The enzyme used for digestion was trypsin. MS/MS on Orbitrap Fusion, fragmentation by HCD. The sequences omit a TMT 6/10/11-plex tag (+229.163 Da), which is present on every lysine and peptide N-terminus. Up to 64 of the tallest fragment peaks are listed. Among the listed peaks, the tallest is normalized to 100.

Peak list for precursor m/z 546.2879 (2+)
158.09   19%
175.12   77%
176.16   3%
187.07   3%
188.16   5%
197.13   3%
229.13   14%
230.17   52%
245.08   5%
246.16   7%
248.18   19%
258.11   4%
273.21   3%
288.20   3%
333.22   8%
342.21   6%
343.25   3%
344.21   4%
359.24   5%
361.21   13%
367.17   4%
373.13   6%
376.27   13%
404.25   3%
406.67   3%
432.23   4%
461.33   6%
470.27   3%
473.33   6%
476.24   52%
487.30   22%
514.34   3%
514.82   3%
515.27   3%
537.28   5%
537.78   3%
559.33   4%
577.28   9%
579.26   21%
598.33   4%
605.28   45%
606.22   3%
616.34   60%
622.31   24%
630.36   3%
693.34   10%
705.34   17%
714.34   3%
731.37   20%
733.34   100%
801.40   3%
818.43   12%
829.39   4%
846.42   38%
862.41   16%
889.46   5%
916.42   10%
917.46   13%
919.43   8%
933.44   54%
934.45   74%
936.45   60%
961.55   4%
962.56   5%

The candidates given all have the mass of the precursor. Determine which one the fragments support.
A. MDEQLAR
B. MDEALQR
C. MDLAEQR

Final answer: A, MDEQLAR. How many b and y ions match? 12 for A, 8 for B and 7 for C.

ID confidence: 99%
Fragment annotation: y1 at 175.12; y2 at 246.16; y3 at 359.24; y4 at 487.30; y5 at 616.34; y6 at 731.37; b1 at 361.21; b2 at 476.24; b3 at 605.28; b4 at 733.34; b5 at 846.42; b6 at 917.46; y1-NH3 at 158.09; y2-NH3 at 229.13; y3-NH3 at 342.21; y4-NH3 at 470.27; y5-H2O at 598.33; y6-NH3 at 714.34; b5-NH3 at 829.39; a1 at 333.22; a3 at 577.28; a4 at 705.34; a5 at 818.43; a6 at 889.46; parent-H2O^2+ at 537.28; parent-NH3^2+ at 537.78; int DE at 245.08; int EQ at 258.11; int DEQ at 373.13; intact tag at 230.17